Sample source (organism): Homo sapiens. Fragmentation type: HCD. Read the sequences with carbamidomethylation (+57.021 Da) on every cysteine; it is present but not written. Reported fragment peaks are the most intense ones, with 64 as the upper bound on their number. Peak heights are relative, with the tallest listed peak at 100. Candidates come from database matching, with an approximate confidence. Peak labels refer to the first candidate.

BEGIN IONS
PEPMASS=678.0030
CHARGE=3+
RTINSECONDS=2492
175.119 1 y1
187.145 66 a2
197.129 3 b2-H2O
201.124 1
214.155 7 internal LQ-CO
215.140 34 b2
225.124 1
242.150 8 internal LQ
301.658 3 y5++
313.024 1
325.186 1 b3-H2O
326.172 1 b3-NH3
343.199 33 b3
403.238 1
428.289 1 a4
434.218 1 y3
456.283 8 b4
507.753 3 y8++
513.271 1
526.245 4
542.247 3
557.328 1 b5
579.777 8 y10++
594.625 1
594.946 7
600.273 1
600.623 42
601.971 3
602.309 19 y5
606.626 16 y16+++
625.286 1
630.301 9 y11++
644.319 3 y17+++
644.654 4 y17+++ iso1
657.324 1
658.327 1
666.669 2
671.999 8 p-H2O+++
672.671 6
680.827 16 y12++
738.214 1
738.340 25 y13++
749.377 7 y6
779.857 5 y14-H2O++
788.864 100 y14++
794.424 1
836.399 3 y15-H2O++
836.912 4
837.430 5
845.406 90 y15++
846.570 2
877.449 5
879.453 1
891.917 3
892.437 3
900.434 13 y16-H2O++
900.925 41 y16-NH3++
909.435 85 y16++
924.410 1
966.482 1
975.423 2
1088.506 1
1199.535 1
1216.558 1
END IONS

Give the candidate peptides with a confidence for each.
TLQITDTTGSHQFPAMQR
How sure: very strong, 99%